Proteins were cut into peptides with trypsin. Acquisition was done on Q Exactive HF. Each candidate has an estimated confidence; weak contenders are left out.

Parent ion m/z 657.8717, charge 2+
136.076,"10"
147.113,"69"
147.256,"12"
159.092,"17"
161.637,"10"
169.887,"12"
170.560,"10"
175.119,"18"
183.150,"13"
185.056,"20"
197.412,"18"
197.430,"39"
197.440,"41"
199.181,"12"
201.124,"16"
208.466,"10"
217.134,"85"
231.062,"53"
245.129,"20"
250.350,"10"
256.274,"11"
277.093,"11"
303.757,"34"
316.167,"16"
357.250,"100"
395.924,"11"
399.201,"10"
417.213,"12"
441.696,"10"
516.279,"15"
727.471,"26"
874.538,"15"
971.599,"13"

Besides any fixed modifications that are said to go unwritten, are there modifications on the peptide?
The answer is no.

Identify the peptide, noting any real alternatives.
DDLPFATVVPLK, 99%

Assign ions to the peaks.
y3 (357.250); y1 (147.113); b2 (231.062); y7 (727.471); int PFA (316.167); y8 (874.538); int PFATV (516.279); y9 (971.599); int PFAT (417.213)

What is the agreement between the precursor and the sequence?
Theoretical m/z 657.8688; mass error +4.4 ppm.